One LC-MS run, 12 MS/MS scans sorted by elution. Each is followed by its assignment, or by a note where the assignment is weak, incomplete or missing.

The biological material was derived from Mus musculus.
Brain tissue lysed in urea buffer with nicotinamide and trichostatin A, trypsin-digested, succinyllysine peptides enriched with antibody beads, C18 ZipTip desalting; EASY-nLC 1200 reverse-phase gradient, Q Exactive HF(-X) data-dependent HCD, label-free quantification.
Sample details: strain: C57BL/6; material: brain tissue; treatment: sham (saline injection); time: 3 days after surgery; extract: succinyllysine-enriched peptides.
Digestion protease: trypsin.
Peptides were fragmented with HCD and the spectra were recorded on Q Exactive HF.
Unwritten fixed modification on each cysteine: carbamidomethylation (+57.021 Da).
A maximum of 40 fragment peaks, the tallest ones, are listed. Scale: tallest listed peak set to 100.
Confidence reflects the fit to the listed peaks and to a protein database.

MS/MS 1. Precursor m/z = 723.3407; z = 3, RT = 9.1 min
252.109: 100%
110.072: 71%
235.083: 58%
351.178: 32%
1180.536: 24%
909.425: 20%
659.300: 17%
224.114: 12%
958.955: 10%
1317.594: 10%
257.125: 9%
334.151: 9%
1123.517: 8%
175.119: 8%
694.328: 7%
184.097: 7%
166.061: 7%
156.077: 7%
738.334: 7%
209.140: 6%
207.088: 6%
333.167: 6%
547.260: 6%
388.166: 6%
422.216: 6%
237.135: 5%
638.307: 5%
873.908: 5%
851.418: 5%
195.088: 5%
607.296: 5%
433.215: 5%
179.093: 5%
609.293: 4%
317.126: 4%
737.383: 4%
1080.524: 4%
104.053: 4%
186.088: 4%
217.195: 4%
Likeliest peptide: NHVAGQMLHGGGSK(succ)FNSGNR, 0.99
Mass error: +1.2 ppm; Source protein: Carnitine O-acetyltransferase (Crat, P47934); Measured neutral mass: 2167.000 Da
Fragment matches:
104.053 → imm M
110.072 → imm H
175.119 → y1+
186.088 → int. GQ
195.088 → int. HG
209.140 → int. HV-CO
224.114 → a2+
235.083 → b2-NH3+
237.135 → int. HV
252.109 → b2+
257.125 → int. AGQ
317.126 → int. GQM
333.167 → b3-H2O+
334.151 → b3-NH3+
351.178 → b3+
388.166 → int. AGQM
422.216 → b4+
433.215 → y4+
547.260 → y5+
607.296 → b6+
659.300 → y12++
694.328 → y6+
738.334 → b7+
851.418 → b8+
873.908 → y16++
909.425 → y17++
958.955 → y18++
1123.517 → y10+
1180.536 → y11+
1317.594 → y12+

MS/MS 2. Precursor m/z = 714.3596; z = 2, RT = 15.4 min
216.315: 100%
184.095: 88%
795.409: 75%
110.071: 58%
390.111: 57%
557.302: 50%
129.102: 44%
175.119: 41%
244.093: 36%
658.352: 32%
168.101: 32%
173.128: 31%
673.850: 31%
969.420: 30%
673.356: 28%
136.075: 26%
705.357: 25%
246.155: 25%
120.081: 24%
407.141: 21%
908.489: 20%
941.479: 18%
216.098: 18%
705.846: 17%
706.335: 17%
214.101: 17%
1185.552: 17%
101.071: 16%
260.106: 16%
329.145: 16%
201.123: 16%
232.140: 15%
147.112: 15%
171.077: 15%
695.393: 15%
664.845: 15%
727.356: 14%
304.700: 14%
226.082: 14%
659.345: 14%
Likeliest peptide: QMM(ox)LIHTPK(succ)GR, 0.98
Mass error: -1.0 ppm; Measured neutral mass: 1426.705 Da
Fragment matches:
101.071 → a1+
110.071 → imm H
175.119 → y1+
232.140 → y2+
260.106 → b2+
390.111 → b3-NH3+
407.141 → b3+
557.302 → y4+
658.352 → y5+
705.357 → precursor-H2O++
705.846 → precursor-NH3++
795.409 → y6+
908.489 → y7+

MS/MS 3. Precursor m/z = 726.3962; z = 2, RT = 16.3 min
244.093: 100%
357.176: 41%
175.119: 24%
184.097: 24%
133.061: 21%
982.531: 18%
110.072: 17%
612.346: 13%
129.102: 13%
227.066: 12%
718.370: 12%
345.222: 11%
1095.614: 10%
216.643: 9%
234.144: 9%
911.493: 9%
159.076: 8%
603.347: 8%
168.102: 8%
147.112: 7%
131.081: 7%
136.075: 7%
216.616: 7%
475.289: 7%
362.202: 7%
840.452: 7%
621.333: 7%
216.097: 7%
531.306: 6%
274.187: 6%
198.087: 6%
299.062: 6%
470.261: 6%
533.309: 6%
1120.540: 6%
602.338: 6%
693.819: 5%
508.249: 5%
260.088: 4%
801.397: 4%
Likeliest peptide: DQLLAAK(succ)HIQSK, 0.99
Mass error: -0.1 ppm; Source protein: Spectrin alpha chain, non-erythrocytic 1 (Sptan1, P16546); Measured neutral mass: 1450.778 Da
Fragment matches:
110.072 → imm H
129.102 → y1-H2O+
147.112 → y1+
216.097 → a2+
227.066 → b2-NH3+
234.144 → y2+
244.093 → b2+
357.176 → b3+
362.202 → y3+
470.261 → b4+
475.289 → y4+
508.249 → int. AAK(succ)H
840.452 → b7+
911.493 → y7+
982.531 → y8+
1095.614 → y9+

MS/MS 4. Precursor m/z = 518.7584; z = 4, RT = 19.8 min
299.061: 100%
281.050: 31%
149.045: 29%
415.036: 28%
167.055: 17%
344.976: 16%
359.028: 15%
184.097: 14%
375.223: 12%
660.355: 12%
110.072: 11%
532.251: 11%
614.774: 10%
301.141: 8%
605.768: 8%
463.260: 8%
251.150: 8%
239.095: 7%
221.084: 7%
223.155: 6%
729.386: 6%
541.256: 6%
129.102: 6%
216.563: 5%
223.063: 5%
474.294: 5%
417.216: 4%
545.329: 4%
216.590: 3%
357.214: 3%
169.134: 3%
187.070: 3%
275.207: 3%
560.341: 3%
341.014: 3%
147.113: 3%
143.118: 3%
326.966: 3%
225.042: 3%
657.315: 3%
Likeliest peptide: HLNLEYHSSM(ox)IADAVK(succ)K, 0.98
Mass error: +0.0 ppm; Source protein: Isocitrate dehydrogenase [NAD] subunit, mitochondrial (Idh3b, Q91VA7); Measured neutral mass: 2071.004 Da
Fragment matches:
110.072 → imm H
129.102 → y1-H2O+
147.113 → y1+
223.155 → a2+
251.150 → b2+
357.214 → y2-H2O+
375.223 → y2+
474.294 → y3+
532.251 → y13+++
541.256 → b9++
545.329 → y4+
605.768 → b10-H2O++
614.774 → b10++
660.355 → y5+

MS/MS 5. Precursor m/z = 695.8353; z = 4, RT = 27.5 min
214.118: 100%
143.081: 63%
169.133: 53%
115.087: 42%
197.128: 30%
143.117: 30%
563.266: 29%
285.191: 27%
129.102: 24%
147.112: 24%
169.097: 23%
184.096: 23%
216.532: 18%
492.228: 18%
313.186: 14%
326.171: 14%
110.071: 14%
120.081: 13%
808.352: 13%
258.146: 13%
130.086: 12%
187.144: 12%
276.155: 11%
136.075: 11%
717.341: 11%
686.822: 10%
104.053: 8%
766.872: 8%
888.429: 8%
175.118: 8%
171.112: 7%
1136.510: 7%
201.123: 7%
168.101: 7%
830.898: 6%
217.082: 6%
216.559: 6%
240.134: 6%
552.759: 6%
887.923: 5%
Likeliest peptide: AAAVPVEFK(succ)EHHLSEVQNMASEEK, 0.90
Mass error: -0.1 ppm; Source protein: Isocitrate dehydrogenase [NAD] subunit, mitochondrial (Idh3b, Q91VA7); Measured neutral mass: 2779.312 Da
Fragment matches:
104.053 → imm M
110.071 → imm H
115.087 → a2+
120.081 → imm F
129.102 → y1-H2O+
130.086 → y1-NH3+
143.081 → b2+
143.117 → int. AV-CO
147.112 → y1+
169.133 → int. VP-CO
171.112 → int. AV
197.128 → int. VP
201.123 → int. LS
214.118 → b3+
217.082 → int. SE
258.146 → y2-H2O+
276.155 → y2+
285.191 → a4+
313.186 → b4+
326.171 → int. PVE
492.228 → y4+
563.266 → y5+
808.352 → y7+
1136.510 → y18++

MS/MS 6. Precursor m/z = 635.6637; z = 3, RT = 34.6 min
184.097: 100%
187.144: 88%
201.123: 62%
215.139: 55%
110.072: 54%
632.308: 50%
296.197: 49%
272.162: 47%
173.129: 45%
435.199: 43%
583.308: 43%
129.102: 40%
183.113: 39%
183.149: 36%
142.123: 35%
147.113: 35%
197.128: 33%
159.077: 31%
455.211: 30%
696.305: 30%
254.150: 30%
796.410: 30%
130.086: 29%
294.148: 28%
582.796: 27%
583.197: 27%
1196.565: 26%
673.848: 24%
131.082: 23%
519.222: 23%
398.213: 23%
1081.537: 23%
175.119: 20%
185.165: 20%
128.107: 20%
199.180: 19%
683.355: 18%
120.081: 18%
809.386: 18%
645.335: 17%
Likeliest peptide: VTLVSAAPEK(succ)LICEM(ox)K, 0.90
Mass error: +3.0 ppm; Source protein: Acyl-coenzyme A thioesterase 13 (Acot13, Q9CQR4); Measured neutral mass: 1903.969 Da
Fragment matches:
129.102 → y1-H2O+
130.086 → y1-NH3+
147.113 → y1+
173.129 → a2+
183.113 → b2-H2O+
201.123 → b2+
294.148 → y2+
296.197 → b3-H2O+
455.211 → int. PEK(succ)
519.222 → y4-CH4SO+
632.308 → y9++
696.305 → y5+
809.386 → y6+

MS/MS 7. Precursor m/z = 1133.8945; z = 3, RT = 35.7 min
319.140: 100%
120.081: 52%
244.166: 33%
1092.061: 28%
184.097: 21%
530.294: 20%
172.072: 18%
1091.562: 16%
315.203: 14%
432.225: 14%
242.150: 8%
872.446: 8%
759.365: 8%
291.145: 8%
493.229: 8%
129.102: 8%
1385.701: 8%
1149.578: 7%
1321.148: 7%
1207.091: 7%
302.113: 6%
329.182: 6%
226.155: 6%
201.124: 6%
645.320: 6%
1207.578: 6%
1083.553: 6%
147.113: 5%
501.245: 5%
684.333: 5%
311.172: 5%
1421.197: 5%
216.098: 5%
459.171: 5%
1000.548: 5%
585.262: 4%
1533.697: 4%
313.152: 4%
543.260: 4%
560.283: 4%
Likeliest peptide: NGFIQSLK(succ)DDPSQSANVLGEAQKLNDSQAPK, 0.90
Mass error: +0.8 ppm; Source protein: Immunoglobulin G-binding protein A (spa, P38507); Measured neutral mass: 3398.662 Da
Fragment matches:
120.081 → imm F
129.102 → y1-H2O+
147.113 → y1+
172.072 → b2+
201.124 → int. SL
216.098 → int. QS
226.155 → y2-H2O+
242.150 → int. IQ
244.166 → y2+
291.145 → a3+
302.113 → b3-NH3+
311.172 → int. IQS-H2O
313.152 → int. PSQ
315.203 → y3+
319.140 → b3+
329.182 → int. IQS
432.225 → b4+
459.171 → int. K(succ)DD
530.294 → y5+
543.260 → b5-NH3+
560.283 → b5+
585.262 → int. PSQSAN
645.320 → y6+
759.365 → y7+
872.446 → y8+
1000.548 → y9+
1091.562 → y21++
1092.061 → y21++ isotope
1321.148 → b24++
1385.701 → y13+

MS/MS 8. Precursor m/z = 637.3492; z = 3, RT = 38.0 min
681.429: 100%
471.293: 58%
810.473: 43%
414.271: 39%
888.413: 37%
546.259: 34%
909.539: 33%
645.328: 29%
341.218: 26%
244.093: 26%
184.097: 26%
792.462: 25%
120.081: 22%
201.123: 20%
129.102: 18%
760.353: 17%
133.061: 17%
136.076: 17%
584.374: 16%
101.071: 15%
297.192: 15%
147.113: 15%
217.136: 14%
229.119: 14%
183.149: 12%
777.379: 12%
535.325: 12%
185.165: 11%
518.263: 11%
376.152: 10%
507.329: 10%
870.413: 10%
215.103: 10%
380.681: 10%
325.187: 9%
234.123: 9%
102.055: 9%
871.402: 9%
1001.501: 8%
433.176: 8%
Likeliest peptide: K(succ)M(ox)GLVDQLVEPLGPGIK, 0.99
Mass error: +1.4 ppm; Source protein: Trifunctional enzyme subunit alpha, mitochondrial (Hadha, Q8BMS1); Measured neutral mass: 1909.026 Da
Fragment matches:
101.071 → imm Q
102.055 → imm E
129.102 → y1-H2O+
147.113 → y1+
201.123 → a1+
215.103 → int. VD
229.119 → int. VE
244.093 → int. DQ
325.187 → int. LGPG
341.218 → y7++
376.152 → b2+
380.681 → b6++
414.271 → y4+
433.176 → b3+
471.293 → y5+
518.263 → a4+
535.325 → int. PLGPGI
546.259 → b4+
584.374 → y6+
645.328 → b5+
681.429 → y7+
760.353 → b6+
792.462 → y8-H2O+
810.473 → y8+
888.413 → b7+
909.539 → y9+
1001.501 → b8+

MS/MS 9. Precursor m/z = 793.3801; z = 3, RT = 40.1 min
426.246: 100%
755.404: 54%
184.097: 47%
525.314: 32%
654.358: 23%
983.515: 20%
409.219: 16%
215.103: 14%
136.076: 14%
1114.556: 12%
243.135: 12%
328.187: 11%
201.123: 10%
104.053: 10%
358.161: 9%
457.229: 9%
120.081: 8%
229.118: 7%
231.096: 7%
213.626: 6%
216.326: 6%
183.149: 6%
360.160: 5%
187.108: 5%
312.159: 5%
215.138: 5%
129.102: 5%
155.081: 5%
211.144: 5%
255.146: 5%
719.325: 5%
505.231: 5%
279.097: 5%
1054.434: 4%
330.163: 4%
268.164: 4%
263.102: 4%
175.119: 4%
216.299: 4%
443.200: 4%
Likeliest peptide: VDIEFDYDGPLMK(succ)TEVPGPR, 0.99
Mass error: +1.6 ppm; Source protein: 4-aminobutyrate aminotransferase, mitochondrial (Abat, P61922); Measured neutral mass: 2377.118 Da
Fragment matches:
104.053 → imm M
120.081 → imm F
136.076 → imm Y
155.081 → int. GP
175.119 → y1+
183.149 → int. PL-CO
187.108 → a2+
201.123 → int. DI-CO
211.144 → int. PL
213.626 → y4++
215.103 → b2+
215.138 → int. IE-CO
229.118 → int. DI
231.096 → int. TE
243.135 → int. IE
255.146 → y2-NH3+
263.102 → int. FD
268.164 → int. GPL
279.097 → int. DY
328.187 → b3+
330.163 → int. K(succ)T
358.161 → int. DIE
360.160 → int. MK(succ)
409.219 → y4-NH3+
426.246 → y4+
457.229 → b4+
505.231 → int. DIEF
525.314 → y5+
654.358 → y6+
719.325 → b6+
755.404 → y7+
983.515 → y8+
1054.434 → b9+
1114.556 → y9+

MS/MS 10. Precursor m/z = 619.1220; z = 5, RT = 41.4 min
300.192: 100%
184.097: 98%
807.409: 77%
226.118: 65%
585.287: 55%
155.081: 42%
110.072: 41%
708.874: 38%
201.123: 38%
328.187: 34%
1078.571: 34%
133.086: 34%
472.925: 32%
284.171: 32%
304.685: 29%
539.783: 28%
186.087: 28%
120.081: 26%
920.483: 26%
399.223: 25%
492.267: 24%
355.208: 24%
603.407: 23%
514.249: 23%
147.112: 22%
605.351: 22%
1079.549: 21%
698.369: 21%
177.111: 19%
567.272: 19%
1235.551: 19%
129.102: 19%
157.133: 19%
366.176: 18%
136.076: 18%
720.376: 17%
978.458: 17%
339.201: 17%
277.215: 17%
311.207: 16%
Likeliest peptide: K(succ)VADALANAAGHLDDLPGALSALSDLHAHK, 0.99
Mass error: +0.1 ppm; Measured neutral mass: 3090.574 Da
Fragment matches:
110.072 → imm H
129.102 → y1-H2O+
147.112 → y1+
155.081 → int. PG
186.087 → int. AN
201.123 → a1+
226.118 → int. PGA
284.171 → y2+
300.192 → a2+
328.187 → b2+
339.201 → int. LPGA
355.208 → y3+
366.176 → int. HLD
399.223 → b3+
472.925 → y14+++
492.267 → y4+
514.249 → b4+
539.783 → y10++
567.272 → b5-H2O+
585.287 → b5+
605.351 → y5+
698.369 → b6+
708.874 → y14++
720.376 → y6+
807.409 → y7+
920.483 → y8+
1078.571 → y10+

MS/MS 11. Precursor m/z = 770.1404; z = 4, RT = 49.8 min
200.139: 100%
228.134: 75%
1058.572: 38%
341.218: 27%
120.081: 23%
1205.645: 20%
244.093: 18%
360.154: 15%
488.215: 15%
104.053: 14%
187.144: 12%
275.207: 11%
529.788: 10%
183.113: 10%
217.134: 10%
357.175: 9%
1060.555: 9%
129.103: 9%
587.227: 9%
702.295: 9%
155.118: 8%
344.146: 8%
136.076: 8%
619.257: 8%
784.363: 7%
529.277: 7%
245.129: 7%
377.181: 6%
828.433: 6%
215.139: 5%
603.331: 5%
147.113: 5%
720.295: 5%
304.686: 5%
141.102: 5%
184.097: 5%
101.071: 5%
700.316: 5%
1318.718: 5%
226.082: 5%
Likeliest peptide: NIIPFDQMTIDDLNEIFPETK(succ)LDKK, 0.80; else NIIPFDQMTIDDLNEIFPETKLDK(succ)K, 0.05
Positional isomers that this scan does not fully resolve.
Source protein: ATP synthase peripheral stalk subunit d, mitochondrial (Atp5pd, Q9DCX2); Measured neutral mass: 3076.532 Da
Fragment matches (top candidate):
101.071 → imm Q
104.053 → imm M
120.081 → imm F
129.103 → y1-H2O+
147.113 → y1+
187.144 → int. TI-CO
200.139 → a2+
215.139 → int. TI
217.134 → int. PF-CO
228.134 → b2+
244.093 → int. DQ
245.129 → int. PF
275.207 → y2+
341.218 → b3+
344.146 → int. IDD
357.175 → int. LNE
360.154 → int. PFD
488.215 → int. PFDQ
529.788 → y8++
603.331 → y9++
619.257 → int. PFDQM
828.433 → b7+
1058.572 → y8+
1205.645 → y9+
1318.718 → y10+

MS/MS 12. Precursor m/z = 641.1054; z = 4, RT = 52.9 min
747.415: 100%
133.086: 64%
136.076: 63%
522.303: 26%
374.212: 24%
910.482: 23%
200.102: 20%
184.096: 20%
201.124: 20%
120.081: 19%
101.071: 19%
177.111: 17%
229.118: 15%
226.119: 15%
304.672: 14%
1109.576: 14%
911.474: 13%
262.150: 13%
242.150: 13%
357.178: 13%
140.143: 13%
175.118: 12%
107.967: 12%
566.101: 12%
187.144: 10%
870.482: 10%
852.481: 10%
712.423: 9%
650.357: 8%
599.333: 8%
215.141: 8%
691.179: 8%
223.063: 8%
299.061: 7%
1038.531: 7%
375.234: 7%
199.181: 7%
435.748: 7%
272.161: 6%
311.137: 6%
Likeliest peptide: VGK(succ)TLLTGLLDLQAQYPQFISR, 0.99
Mass error: +0.9 ppm; Source protein: 4-aminobutyrate aminotransferase, mitochondrial (Abat, P61922); Measured neutral mass: 2560.392 Da
Fragment matches:
101.071 → imm Q
120.081 → imm F
136.076 → imm Y
175.118 → y1+
200.102 → int. QA
201.124 → int. IS
226.119 → int. PQ
229.118 → int. LD
242.150 → int. LQ
262.150 → y2+
272.161 → int. LTG
357.178 → int. DLQ
374.212 → y6++
375.234 → y3+
435.748 → b8++
522.303 → y4+
599.333 → b5+
650.357 → y5+
712.423 → b6+
747.415 → y6+
852.481 → b8-H2O+
870.482 → b8+
910.482 → y7+
1038.531 → y8+
1109.576 → y9+